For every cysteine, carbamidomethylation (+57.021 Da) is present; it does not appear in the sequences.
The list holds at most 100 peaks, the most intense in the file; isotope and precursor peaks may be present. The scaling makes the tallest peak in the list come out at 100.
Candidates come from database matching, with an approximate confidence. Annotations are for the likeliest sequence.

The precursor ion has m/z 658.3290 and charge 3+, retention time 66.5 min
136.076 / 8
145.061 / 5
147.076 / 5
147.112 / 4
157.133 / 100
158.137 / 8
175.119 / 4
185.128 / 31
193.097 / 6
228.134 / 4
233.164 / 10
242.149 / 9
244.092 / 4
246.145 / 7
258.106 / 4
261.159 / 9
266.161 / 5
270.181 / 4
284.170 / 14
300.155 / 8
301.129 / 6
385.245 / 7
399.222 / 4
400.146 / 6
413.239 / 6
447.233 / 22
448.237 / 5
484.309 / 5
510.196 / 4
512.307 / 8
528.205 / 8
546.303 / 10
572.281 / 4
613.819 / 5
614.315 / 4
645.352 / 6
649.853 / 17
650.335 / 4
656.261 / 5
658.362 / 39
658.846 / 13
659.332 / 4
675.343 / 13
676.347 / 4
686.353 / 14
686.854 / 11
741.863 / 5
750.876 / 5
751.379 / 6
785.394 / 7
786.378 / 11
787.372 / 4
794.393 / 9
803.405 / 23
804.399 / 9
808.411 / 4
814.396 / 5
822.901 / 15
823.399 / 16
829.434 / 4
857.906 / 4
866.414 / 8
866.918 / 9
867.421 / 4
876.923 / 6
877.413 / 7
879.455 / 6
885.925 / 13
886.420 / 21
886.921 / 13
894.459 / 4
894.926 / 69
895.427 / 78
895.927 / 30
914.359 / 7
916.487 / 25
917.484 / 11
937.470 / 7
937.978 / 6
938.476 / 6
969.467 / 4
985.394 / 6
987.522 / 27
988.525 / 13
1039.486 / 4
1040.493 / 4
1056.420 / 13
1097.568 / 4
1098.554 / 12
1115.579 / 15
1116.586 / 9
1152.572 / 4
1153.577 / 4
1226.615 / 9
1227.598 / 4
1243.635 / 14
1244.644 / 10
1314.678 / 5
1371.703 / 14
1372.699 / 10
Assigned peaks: y1 +K at 147.112 | y2 +H at 284.170 | y3 +Y at 447.233 | y4 +V at 546.303 | y5 +E at 675.343 | y6 +Q at 803.405 | y7 +L at 916.487 | y8 +A at 987.522 | y9 +Q at 1115.579 | y10 +Q at 1243.635 | y11 +A at 1314.678 | y12 +G at 1371.703 | y12^2+ at 686.353 | y13^2+ +E at 750.876 | y14^2+ +S at 794.393 | y15^2+ +G at 822.901 | y16^2+ +S at 866.414 | y17^2+ +G at 894.926 | b2 +AI at 185.128 | b3 +G at 242.149 | y2-H2O at 266.161 | y6-H2O at 785.394 | y6-NH3 at 786.378 | y9-H2O at 1097.568 | y9-NH3 at 1098.554 | y10-NH3 at 1226.615 | y10-NH3^2+ at 613.819 | y13-H2O^2+ at 741.863 | y15-NH3^2+ at 814.396 | y16-NH3^2+ at 857.906 | y17-H2O^2+ at 885.925 | y17-NH3^2+ at 886.420 | b12-H2O at 1039.486 | b13-H2O at 1152.572 | a2 at 157.133 | int GS at 145.061 | int QE at 258.106 | int YH at 301.129 | imm Y at 136.076 | a2 M+1 at 158.137 | y3 M+1 at 448.237 | y10-NH3^2+ M+1 at 614.315 | y5 M+1 at 676.347 | y12^2+ M+1 at 686.854 | y13^2+ M+1 at 751.379 | y15^2+ M+1 at 823.399 | y16^2+ M+1 at 866.918 | y16^2+ M+2 at 867.421 | y17-NH3^2+ M+1 at 886.921 | y17^2+ M+1 at 895.427 | y17^2+ M+2 at 895.927 | y7 M+1 at 917.484 | y8 M+1 at 988.525 | b12-H2O M+1 at 1040.493 | y9 M+1 at 1116.586 | b13-H2O M+1 at 1153.577 | y10 M+1 at 1244.644 | y12 M+1 at 1372.699
Top candidate: AIGSGSEGAQQALQEVYHK
Probability: 0.99
Mods: none; Molecular formula: C84H133N25O30; Share of listed intensity explained: 73%; Bond coverage: 17 of 18; Observed mass: 1971.965 Da

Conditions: Protein digestion was performed with trypsin. The instrument was Q Exactive HF, and the fragmentation method was HCD.